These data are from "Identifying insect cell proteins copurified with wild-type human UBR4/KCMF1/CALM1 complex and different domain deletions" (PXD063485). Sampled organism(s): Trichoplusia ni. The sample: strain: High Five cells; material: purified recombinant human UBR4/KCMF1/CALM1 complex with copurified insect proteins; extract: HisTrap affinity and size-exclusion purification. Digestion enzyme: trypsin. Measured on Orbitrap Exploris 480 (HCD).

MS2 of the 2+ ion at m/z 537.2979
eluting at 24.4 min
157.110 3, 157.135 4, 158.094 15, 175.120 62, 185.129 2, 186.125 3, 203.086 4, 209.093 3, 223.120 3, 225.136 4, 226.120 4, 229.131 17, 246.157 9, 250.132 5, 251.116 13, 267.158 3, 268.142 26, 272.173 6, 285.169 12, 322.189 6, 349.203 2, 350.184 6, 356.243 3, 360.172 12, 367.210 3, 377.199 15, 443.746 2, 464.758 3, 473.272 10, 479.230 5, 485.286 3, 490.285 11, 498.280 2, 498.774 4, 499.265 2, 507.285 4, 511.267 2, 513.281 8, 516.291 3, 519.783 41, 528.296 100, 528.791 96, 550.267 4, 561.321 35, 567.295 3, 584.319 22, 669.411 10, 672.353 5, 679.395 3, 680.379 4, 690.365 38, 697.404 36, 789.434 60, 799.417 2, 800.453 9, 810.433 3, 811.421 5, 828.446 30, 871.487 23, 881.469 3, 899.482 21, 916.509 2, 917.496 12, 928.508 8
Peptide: QRVEAIMAR (firm, 99%)
PTMs: none; Theoretical neutral mass: 1072.5811 Da; Backbone bonds with an ion: 8 of 8; Protein match: Uncharacterized abhydrolase domain-containing protein DDB_G0269086-like (LOC113499605, A0A7E5W617); Location: 635-643; Organism: Trichoplusia ni; Observed mass: 1072.581 Da; Residues whose order the peaks leave open: none
Interpreted peaks:
175.120 → y1
246.157 → y2
377.199 → y3
490.285 → y4
561.321 → y5
690.365 → y6
789.434 → y7
473.272 → y8^2+
285.169 → b2
513.281 → b4
584.319 → b5
697.404 → b6
349.203 → b6^2+
828.446 → b7
899.482 → b8
157.110 → y1-H2O
158.094 → y1-NH3
229.131 → y2-NH3
360.172 → y3-NH3
672.353 → y6-H2O
928.508 → y8-NH3
464.758 → y8-NH3^2+
267.158 → b2-H2O
268.142 → b2-NH3
367.210 → b3-NH3
567.295 → b5-NH3
679.395 → b6-H2O
680.379 → b6-NH3
810.433 → b7-H2O
811.421 → b7-NH3
881.469 → b8-H2O
356.243 → a3
485.286 → a4
669.411 → a6
800.453 → a7
871.487 → a8
528.296 → precursor-H2O^2+
528.791 → precursor-NH3^2+
157.135 → int. AI-CO
185.129 → int. AI
203.086 → int. MA